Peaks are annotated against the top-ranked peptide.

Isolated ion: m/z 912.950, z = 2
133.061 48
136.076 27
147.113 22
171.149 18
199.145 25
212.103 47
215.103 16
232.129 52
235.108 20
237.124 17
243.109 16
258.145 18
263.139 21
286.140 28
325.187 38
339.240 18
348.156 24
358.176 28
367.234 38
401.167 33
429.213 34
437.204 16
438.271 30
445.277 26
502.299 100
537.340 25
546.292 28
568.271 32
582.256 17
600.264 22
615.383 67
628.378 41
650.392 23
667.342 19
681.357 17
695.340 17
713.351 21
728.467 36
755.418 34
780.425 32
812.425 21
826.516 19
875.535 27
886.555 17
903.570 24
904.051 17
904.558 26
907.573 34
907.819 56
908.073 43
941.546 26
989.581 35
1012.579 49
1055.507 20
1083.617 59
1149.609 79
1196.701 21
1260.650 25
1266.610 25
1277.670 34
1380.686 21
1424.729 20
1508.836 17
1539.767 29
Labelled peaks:
ion	m/z
y1	147.113
y4	445.277
y5	502.299
y6	615.383
y7	728.467
y8	875.535
y8^2	438.271
y9	989.581
y10	1149.609
y11	1277.670
y12	1424.729
y13	1539.767
b3	286.140
b4	401.167
y11-NH3	1260.650
a3	258.145
internal GGQ	243.109
Peptide matches:
#1 DGIDFQC[Carbamidomethyl]NFLLGGQIK: confident
Formula: C81H125N21O25S
Theoretical neutral mass: 1823.8876 Da
Matched intensity: 32%
Bond coverage: 11 of 15
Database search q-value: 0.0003
Protein match: Sll0069 protein (sll0069, Q55137)
Organism: Synechocystis sp.

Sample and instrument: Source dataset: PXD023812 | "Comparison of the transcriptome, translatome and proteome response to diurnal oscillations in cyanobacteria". Derived from Synechocystis sp. PCC 6803 substr. GT-I. Experimental condition: strain: PCC 6803 substrain GT-I; material: cells; medium: BG-11; setting: turbidostat photobioreactor, artificial day-night light regime, 7% CO2. Protease used: trypsin. Acquisition details: instrument Q Exactive HF, fragmentation HCD.